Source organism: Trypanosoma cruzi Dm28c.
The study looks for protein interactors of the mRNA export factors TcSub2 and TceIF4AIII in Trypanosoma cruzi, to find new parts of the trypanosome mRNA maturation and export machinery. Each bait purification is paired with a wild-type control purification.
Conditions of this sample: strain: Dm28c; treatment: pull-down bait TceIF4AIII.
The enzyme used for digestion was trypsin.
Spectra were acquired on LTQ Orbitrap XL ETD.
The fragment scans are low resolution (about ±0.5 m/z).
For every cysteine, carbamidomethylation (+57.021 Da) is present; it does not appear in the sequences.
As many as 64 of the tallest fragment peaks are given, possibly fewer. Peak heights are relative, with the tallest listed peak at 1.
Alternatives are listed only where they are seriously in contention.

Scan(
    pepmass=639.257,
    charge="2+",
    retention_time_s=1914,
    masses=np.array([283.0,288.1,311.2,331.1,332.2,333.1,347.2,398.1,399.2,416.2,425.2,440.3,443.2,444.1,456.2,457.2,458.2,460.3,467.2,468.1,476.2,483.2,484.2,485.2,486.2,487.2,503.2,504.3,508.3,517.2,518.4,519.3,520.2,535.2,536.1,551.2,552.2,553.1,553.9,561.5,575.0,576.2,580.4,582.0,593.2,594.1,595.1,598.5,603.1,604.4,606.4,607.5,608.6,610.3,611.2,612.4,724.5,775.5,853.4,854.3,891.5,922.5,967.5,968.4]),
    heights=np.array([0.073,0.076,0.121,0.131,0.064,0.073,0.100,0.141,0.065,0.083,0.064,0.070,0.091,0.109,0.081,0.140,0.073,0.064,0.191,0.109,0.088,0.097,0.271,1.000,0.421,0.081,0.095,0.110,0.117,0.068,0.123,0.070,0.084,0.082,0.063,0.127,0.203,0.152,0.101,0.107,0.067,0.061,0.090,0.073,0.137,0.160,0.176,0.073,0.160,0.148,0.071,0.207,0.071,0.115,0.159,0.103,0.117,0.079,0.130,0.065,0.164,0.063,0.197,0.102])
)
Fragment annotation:
m/z 508.3: y4+
m/z 724.5: y6+
m/z 853.4: y7+
m/z 967.5: y8+
m/z 311.2: b2+
m/z 425.2: b3+
m/z 606.4: y5-NH3+
m/z 283.0: a2+
m/z 854.3: y7+ iso1
m/z 968.4: y8+ iso1
Proposed peptide: M[+15.9949]YNETDFEGR
Probability correct: 90%
Protein match: RNA-binding protein (TCDM_03380, V5BNY3)
Location: 85-94
Species: Trypanosoma cruzi
Order taken from the database: M1-Y2, T5-D6, F7-R10